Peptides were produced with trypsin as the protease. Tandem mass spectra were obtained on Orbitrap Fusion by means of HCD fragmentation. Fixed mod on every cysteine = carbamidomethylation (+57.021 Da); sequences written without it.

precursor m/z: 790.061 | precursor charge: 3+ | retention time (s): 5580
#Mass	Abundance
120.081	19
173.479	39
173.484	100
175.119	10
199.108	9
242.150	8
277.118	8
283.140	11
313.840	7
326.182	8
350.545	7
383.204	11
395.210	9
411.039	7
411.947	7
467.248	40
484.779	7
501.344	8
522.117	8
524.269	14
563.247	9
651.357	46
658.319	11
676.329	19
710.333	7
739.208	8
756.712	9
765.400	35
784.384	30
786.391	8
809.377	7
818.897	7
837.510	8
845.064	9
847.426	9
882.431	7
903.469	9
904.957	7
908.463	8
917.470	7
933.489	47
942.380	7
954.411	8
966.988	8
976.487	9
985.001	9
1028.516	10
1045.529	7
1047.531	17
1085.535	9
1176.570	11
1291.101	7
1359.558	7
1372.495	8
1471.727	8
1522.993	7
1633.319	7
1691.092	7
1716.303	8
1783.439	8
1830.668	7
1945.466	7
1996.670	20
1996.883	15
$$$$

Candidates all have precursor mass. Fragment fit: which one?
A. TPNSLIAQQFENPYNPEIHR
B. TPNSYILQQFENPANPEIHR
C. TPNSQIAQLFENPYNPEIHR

B
Matches among the b and y ions: 9 for A, 19 for B and 9 for C.

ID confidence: very strong, 99%
Marked peaks: immonium F (120.081) | y1 (175.119) | b2 (199.108) | int(LQ) (242.150) | int(FE) (277.118) | int(NPA) (283.140) | y5 2+ (326.182) | y6 2+ (383.204) | y8 2+ (467.248) | y9 2+ (524.269) | b5 (563.247) | y5 (651.357) | b6-H2O (658.319) | b6 (676.329) | y6 (765.400) | precursor-NH3 3+ (784.384) | y15 2+ (903.469) | b8 (917.470) | y8 (933.489) | y16-NH3 2+ (976.487) | y16 2+ (985.001) | y17 2+ (1028.516) | b9 (1045.529) | y9 (1047.531) | y18 2+ (1085.535) | y10 (1176.570)